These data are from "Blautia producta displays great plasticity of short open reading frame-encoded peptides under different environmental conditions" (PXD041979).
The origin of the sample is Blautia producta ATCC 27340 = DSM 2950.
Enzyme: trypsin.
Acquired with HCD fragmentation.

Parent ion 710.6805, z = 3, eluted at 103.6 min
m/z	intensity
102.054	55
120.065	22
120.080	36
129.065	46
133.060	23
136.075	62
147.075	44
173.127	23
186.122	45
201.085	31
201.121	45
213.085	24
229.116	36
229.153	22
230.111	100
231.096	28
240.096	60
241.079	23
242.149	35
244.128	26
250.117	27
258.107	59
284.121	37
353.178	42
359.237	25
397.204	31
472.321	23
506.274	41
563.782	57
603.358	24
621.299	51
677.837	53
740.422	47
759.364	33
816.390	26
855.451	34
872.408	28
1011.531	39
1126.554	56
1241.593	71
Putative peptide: EQLQNYLDN(+0.98)GVDHMLALR
Assignment confidence: 0.99
Mods: deamidation on N9
Formula: C91H144N26O31S
Calculated mass: 2129.0212 Da
Intensity explained: 71%
Bonds covered: 12 of 17
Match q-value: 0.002
Neutral mass: 2129.020 Da
Residues whose order the peaks leave open: E1-Q2, L3-Q4, G10-V11, A16-R18
Ion assignments: 102.05 is a1 | 136.08 is Y immonium | 201.12 is internal-LD-28 | 229.12 is internal-LD | 230.11 is a2 | 240.10 is b2-18 | 241.08 is b2-17 | 242.15 is internal-QL | 258.11 is b2 | 353.18 is b3-18 | 359.24 is y3 | 472.32 is y4 | 506.27 is y9^2 | 563.78 is y10^2 | 603.36 is y5 | 621.30 is y11^2 | 677.84 is y12^2 | 740.42 is y6 | 759.36 is y13^2 | 816.39 is y14^2 | 855.45 is y7 | 872.41 is b7-17 | 1011.53 is y9 | 1126.55 is y10 | 1241.59 is y11